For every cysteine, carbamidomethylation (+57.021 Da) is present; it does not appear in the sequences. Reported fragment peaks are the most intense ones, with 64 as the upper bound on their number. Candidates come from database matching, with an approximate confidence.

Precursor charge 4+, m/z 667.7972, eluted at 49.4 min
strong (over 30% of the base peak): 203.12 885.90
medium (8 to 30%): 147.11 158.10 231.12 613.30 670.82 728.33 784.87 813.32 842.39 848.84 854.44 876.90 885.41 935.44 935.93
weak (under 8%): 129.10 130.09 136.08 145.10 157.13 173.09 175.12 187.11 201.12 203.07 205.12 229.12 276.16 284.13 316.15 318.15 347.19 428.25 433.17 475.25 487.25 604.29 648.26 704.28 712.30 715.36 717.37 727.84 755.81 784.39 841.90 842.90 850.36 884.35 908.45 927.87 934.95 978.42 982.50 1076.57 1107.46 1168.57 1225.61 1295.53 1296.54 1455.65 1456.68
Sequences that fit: {"TASNIIDVSAADSQGMEQHEYMDR": "very strong"}
Chemical formula: C108H170N32O43S2
Monoisotopic mass: 2667.1541 Da
Precursor error: +2.1 ppm
Matched intensity: 17%
Backbone bonds with an ion: 14 of 23
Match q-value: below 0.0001
Species: Mus musculus
Observed mass: 2667.160 Da
Order not fixed by the main ion series: T1-A2, S3-I5, I6-D7, G15-M16, H19-D23
What each peak is:
136.08 imm. Y
145.10 a2
173.09 b2
175.12 y1
284.13 y6³⁺
487.25 b5
648.26 y10²⁺
712.30 y11²⁺
715.36 b7
755.81 y12²⁺
813.32 y13²⁺
848.84 y14²⁺
850.36 y6
884.35 y15²⁺
927.87 y16²⁺
978.42 y7
1107.46 y8
1295.53 y10
1296.54 y10 M+1

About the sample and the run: Species of origin: Mus musculus. Sample details: material: primary myoblasts; genotype: floxed control (Tnf flox); time: 2 days differentiation; extract: cytoplasmic protein fraction. Enzymatic digestion was performed using trypsin. How were the spectra acquired? On Orbitrap Exploris 480, using HCD.